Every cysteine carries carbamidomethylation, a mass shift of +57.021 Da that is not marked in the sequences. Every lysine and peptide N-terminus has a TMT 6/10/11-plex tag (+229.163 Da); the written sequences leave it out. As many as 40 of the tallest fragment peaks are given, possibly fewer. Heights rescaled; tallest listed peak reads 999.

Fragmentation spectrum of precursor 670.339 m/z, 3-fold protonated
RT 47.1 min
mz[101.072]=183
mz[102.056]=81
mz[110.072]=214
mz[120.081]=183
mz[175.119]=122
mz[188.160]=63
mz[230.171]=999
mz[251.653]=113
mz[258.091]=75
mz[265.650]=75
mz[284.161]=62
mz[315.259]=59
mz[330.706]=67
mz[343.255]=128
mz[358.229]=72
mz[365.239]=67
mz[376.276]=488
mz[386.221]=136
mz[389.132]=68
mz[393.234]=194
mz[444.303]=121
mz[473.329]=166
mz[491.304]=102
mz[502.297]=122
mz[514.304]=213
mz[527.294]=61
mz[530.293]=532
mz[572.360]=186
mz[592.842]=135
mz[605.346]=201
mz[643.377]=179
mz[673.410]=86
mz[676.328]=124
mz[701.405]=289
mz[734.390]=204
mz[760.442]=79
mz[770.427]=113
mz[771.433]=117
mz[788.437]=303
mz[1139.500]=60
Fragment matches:
imm Q 101.07
imm H 110.07
y1 175.12
whole tag 230.17
b2^2 265.65
a1 365.24
b4^2 386.22
internal PCM 389.13
b1 393.23
a2 502.30
b2 530.29
b3 643.38
y5 676.33
b4 771.43
y9 1139.50
Candidate sequences:
- YHIQVCTTTPCMLR (very high)
Share of listed intensity explained: 47%; Source protein: NADH dehydrogenase [ubiquinone] flavoprotein 2, mitochondrial (Ndufv2, Q9D6J6); Stretches of unproven order: C6-T9, P10-L13

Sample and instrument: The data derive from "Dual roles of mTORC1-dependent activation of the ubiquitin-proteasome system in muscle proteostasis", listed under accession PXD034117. Species sampled: Mus musculus. Sample conditions: material: skeletal muscle. The proteins had been digested by trypsin. Instrument of acquisition: Q Exactive HF.